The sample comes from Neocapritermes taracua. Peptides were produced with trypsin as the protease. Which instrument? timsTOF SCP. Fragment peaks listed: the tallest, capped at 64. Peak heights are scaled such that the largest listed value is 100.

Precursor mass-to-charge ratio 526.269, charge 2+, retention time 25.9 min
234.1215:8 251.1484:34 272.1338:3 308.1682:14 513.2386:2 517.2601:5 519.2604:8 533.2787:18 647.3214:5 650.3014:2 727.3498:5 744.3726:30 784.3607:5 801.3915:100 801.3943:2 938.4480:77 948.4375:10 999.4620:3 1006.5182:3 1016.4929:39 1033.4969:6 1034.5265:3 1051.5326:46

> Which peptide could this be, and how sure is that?
LHGPNPFNR
Confidence: high, 99%

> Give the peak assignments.
- y4, 533.2787
- y5, 647.3214
- y6, 744.3726
- y7, 801.3943
- y8, 938.4480
- b2, 251.1484
- b3, 308.1682
- b5, 519.2604
- y2-NH3, 272.1338
- y6-NH3, 727.3498
- y7-NH3, 784.3607
- prec-H2O++, 517.2601
- prec, 1051.5326